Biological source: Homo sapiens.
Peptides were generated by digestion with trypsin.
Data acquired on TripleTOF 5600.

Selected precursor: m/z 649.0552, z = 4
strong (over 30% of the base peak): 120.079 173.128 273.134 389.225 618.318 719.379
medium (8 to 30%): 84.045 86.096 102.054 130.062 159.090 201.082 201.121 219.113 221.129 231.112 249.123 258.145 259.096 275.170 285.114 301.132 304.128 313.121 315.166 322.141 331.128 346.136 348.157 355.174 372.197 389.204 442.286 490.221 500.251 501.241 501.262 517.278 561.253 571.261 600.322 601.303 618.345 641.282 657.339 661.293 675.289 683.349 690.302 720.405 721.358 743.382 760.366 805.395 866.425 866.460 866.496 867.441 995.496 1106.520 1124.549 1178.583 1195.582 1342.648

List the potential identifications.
{"SLNWSSFVDNTFAEEFTTQNQK": "firm"}

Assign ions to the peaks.
immonium E-H2O at 84.045; immonium L/I at 86.096; immonium E at 102.054; immonium F at 120.079; immonium W at 159.090; a2+ at 173.128; b2+ at 201.121; int(FA) at 219.113; int(TF-CO) at 221.129; int(TF-H2O) at 231.112; int(TF) at 249.123; y2-NH3+ at 258.145; int(NW-CO) at 273.134; y2+ at 275.170; int(NW) at 301.132; int(SSF-H2O) at 304.128; b3+ at 315.166; int(SSF) at 322.141; int(FAE) at 348.157; y4-NH3+ at 500.251; b4+ at 501.241; y4+ at 517.278; b5-NH3+ at 571.261; y5-NH3+ at 601.303; y5+ at 618.318; y6+ at 719.379; y7+ at 866.425; y8+ at 995.496; y9-H2O+ at 1106.520; y10+ at 1195.582; y11+ at 1342.648

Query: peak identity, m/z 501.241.
That's b4+ at m/z 501.241, in other words the first 4 residues (SLNW), charge 1+.

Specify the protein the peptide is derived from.
LIM domain and actin-binding protein 1 (LIMA1, Q9UHB6), residues 704 to 725.